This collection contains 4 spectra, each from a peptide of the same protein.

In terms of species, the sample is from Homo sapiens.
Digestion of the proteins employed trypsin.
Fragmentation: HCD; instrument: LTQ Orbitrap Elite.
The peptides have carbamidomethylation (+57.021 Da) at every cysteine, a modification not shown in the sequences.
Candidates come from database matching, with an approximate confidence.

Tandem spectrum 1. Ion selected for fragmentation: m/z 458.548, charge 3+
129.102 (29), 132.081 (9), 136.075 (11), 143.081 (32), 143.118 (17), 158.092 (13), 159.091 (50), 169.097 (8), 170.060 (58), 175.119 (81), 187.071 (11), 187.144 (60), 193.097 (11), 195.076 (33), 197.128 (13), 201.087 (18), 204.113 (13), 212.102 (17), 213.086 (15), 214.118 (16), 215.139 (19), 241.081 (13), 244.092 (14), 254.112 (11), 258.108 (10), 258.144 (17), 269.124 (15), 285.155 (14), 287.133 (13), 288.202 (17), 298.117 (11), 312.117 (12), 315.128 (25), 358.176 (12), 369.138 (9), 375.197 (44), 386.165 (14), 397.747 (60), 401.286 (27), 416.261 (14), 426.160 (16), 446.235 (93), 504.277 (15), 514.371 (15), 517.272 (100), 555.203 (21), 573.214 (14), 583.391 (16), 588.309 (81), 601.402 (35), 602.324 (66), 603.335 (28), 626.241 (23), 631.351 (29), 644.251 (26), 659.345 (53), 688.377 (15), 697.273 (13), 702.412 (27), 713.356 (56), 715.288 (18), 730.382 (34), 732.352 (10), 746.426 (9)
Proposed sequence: EEAGGEAAAAAAAER
Reliability: 99%
Annotation: int AA at 143.081, y1-NH3 at 158.092, y1 at 175.119, int GE at 187.071, int EA at 201.087, int AAA at 214.118, b2-H2O at 241.081, int GGE at 244.092, int EAG at 258.108, int AAAA at 285.155, y2-NH3 at 287.133, b3-H2O at 312.117, int EAGG at 315.128, b4-H2O at 369.138, y3 at 375.197, b5-H2O at 426.160, y4 at 446.235, y5 at 517.272, b6-H2O at 555.203, b6 at 573.214, y6 at 588.309, b7-H2O at 626.241, b7 at 644.251, y7 at 659.345, b8-H2O at 697.273, y8-NH3 at 713.356, b8 at 715.288, y8 at 730.382

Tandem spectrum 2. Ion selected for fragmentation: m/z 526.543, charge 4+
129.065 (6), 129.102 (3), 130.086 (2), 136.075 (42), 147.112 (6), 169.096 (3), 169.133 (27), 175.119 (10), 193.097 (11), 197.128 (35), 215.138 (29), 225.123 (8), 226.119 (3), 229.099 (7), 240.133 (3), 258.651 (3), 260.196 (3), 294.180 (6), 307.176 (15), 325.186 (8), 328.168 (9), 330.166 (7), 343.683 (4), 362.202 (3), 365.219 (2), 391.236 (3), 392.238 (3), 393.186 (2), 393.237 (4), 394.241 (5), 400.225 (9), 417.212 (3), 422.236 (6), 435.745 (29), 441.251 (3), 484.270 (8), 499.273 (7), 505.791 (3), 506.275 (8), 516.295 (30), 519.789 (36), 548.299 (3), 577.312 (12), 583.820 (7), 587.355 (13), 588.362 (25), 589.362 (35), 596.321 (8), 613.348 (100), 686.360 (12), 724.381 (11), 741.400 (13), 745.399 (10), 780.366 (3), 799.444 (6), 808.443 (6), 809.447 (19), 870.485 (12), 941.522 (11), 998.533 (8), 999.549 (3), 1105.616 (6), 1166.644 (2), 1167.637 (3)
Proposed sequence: AGPPVPASHIAPAPVQPPMIR
Reliability: 99%
Annotation: b2 at 129.065, y1 at 175.119, b3 at 226.119, int APA at 240.133, y4++ at 258.651, int PPV at 294.180, y5++ at 307.176, int PVQ at 325.186, int PVPA at 365.219, int PPVP at 391.236, int PASH at 393.186, a5 at 394.241, b5 at 422.236, y4-NH3 at 499.273, y4 at 516.295, b12++ at 548.299, int PASHIA at 577.312, b13++ at 583.820, y5-NH3 at 596.321, y5 at 613.348, y6-NH3 at 724.381, y6 at 741.400, b11 at 998.533, y10 at 1105.616, b13 at 1166.644, b13 iso1 at 1167.637

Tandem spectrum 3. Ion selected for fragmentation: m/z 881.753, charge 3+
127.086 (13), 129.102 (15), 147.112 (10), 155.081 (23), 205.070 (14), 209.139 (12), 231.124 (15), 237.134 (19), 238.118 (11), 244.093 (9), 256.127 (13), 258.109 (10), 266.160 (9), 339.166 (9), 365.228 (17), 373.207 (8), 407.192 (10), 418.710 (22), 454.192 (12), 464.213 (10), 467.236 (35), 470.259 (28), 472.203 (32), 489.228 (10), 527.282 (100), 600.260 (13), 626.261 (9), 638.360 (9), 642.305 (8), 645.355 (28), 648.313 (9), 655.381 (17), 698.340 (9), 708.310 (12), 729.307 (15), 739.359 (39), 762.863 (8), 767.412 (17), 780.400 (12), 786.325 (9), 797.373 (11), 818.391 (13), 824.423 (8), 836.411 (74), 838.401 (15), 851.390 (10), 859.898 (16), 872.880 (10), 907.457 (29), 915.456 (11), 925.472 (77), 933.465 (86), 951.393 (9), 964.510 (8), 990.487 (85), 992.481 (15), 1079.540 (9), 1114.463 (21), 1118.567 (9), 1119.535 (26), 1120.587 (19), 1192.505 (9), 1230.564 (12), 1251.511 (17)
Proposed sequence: KHVTTAEGTPGTTDQEGPPPDGPPEK
Reliability: 99%
Annotation: int PG-CO at 127.086, y1-H2O at 129.102, y1 at 147.112, int PG at 155.081, int HV-CO at 209.139, int HV at 237.134, int GTP-H2O at 238.118, int DQ at 244.093, int GTP at 256.127, int QE at 258.109, b2 at 266.160, b3 at 365.228, y3 at 373.207, int PPPD at 407.192, y8++ at 418.710, int PPPDG at 464.213, y9++ at 467.236, y4 at 470.259, int PGTTD at 472.203, y5 at 527.282, int PGTTDQ at 600.260, b6 at 638.360, y6 at 642.305, y7 at 739.359, b15++ at 762.863, b8 at 824.423, y8 at 836.411, y17++ at 859.898, b9-H2O at 907.457, y9-H2O at 915.456, b9 at 925.472, y9 at 933.465, y10 at 990.487, b11 at 1079.540, y11 at 1119.535, y12-NH3 at 1230.564

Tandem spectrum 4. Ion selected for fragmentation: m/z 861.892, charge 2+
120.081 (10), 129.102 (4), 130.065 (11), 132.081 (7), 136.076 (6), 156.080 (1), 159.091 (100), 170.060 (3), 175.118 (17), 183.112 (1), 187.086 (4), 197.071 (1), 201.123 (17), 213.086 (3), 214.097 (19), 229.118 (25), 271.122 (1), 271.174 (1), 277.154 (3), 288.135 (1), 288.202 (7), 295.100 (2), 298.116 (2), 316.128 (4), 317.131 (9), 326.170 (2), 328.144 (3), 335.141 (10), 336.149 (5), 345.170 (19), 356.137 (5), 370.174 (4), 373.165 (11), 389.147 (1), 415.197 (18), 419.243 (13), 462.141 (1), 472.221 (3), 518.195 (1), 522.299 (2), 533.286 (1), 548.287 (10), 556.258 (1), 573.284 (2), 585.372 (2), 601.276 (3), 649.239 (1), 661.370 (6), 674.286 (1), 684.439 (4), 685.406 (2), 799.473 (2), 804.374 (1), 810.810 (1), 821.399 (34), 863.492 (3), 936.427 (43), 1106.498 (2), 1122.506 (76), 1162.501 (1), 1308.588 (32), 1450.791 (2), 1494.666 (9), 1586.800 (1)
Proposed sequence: VEWWWDCLEMLR
Reliability: 99%
Annotation: imm(W) at 159.091, y1 at 175.118, a2 at 201.123, b2 at 229.118, y2-NH3 at 271.174, int EW-CO at 288.135, y2 at 288.202, int EW-H2O at 298.116, int EW at 316.128, int WW-CO at 345.170, int WW at 373.165, int DCL at 389.147, b3 at 415.197, y3 at 419.243, int WDC at 462.141, int DCLE at 518.195, y4 at 548.287, a4 at 573.284, b4 at 601.276, y5 at 661.370, y6-NH3 at 804.374, y6 at 821.399, y7 at 936.427, y8 at 1122.506, y9 at 1308.588, y10 at 1494.666

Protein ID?
AT-rich interactive domain-containing protein 1A (ARID1A, O14497).